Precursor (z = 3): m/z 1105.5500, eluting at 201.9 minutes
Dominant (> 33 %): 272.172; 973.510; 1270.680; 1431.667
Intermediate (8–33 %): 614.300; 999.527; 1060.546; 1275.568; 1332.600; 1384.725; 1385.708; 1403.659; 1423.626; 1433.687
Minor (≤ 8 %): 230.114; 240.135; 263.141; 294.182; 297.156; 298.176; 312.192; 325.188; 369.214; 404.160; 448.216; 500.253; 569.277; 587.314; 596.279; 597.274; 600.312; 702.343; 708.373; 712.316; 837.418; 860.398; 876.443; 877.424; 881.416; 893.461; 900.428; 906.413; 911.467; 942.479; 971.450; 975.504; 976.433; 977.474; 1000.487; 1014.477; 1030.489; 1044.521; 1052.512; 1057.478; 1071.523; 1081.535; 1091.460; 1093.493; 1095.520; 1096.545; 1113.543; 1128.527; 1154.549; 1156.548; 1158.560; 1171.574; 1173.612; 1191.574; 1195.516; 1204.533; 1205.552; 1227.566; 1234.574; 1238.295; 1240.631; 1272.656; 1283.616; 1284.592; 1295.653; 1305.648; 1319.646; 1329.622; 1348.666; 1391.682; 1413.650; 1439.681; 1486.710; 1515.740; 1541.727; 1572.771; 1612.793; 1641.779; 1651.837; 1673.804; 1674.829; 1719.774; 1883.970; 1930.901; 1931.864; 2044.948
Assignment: FGAGGAGYSHADLAGVPLTGMNPLSPYLNVDPR (99%)
Elemental formula: C148H224N40O45S | Precursor error: +2.8 ppm | Backbone bonds with an ion: 17 of 32 | Order not fixed by the main ion series: F1-A11, P17-L18, Y27-L28, N29-D31, P32-R33
What each peak is:
* 272.17 = y(2)
* 1431.67 = b(16)
* 1270.68 = y(11)
* 973.51 = y(8)
* 1060.55 = y(9)
* 614.30 = int. PLTGMN
* 1332.60 = b(15)
* 1384.73 = y(12)
* 1275.57 = b(14)
* 1403.66 = a(16)
* 1883.97 = y(17)
* 312.19 = int. PLT
* 1204.53 = b(13)
* 1572.77 = y(14)
* 702.34 = int. PYLNVD
* 1173.61 = y(10)
* 2044.95 = b(22)
* 1673.80 = y(15)
* 942.48 = y(17)(2+)
* 1091.46 = b(12)
* 369.21 = int. PLTG
* 294.18 = int. PLT-18
* 1641.78 = b(18)
* 1413.65 = b(16)-18
* 500.25 = int. PLTGM
* 1515.74 = y(13)
* 325.19 = int. NPL
* 298.18 = int. PLS
* 1930.90 = b(21)
* 600.31 = y(5)
* 976.43 = b(11)
* 404.16 = int. TGMN
* 837.42 = y(15)(2+)
* 1071.52 = b(23)(2+)
* 1171.57 = b(25)(2+)
* 876.44 = y(7)
* 1014.48 = b(22)-17(2+)
* 900.43 = b(20)(2+)
* 587.31 = y(10)(2+)

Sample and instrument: The sample material stems from Homo sapiens. Fragmentation method: HCD.